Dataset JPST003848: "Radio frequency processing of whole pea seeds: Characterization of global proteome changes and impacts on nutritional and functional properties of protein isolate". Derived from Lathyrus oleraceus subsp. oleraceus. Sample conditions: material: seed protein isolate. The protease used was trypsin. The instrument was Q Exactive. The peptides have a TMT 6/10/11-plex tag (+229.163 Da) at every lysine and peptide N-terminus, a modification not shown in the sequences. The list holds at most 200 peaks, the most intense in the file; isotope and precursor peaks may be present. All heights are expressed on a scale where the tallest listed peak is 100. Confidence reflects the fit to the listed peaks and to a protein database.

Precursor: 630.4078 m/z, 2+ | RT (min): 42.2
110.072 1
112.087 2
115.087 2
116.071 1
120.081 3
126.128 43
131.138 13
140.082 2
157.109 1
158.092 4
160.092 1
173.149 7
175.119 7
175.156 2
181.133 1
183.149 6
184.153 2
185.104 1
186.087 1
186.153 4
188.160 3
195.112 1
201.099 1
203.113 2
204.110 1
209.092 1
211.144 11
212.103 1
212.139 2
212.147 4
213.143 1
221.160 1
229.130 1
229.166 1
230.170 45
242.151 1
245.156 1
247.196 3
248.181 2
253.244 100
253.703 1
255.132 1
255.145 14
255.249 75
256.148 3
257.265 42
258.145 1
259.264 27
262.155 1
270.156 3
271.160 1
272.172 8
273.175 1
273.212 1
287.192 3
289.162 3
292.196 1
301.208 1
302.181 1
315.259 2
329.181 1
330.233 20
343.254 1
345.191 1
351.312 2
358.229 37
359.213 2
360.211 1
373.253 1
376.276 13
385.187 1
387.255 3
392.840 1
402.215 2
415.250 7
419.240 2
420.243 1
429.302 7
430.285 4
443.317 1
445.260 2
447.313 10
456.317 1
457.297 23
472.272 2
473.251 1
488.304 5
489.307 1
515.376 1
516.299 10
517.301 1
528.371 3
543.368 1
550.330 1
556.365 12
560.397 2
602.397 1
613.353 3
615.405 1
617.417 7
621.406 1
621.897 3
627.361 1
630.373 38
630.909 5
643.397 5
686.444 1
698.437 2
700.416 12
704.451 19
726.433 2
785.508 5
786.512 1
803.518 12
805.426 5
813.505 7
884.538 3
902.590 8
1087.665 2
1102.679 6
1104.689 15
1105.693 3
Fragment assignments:
y_1 376.276
y_2 447.313
y_3 560.397
y_4 617.417
y_5 704.451
y_6 803.518
y_7 902.590
b_1 358.229
b_2 457.297
b_3 556.365
b_4 643.397
b_5 700.416
b_6 813.505
b_7 884.538
y_2-NH3 430.285
y_3-NH3 543.368
y_5-H2O 686.444
y_6-H2O 785.508
a_1 330.233
a_2 429.302
a_3 528.371
a_4 615.405
p-H2O++ 621.406
p-NH3++ 621.897
int(GLA) 242.151
int(SGL) 258.145
int(SGLA) 329.181
whole tag 230.170
reporter 126.128
reporter 131.138
y_6-H2O M+1 786.512
Best match: QVVSGLAK
Confidence in the match: confident, 99%
Also possible: n/a
Modified residues: only the fixed ones
Theoretical neutral mass: 1258.8015 Da
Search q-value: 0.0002
From protein: tRNA-binding domain-containing protein (KIW84_052162, A0A9D4WPD3)
Protein positions: 279-286
Precursor neutral mass: 1258.801 Da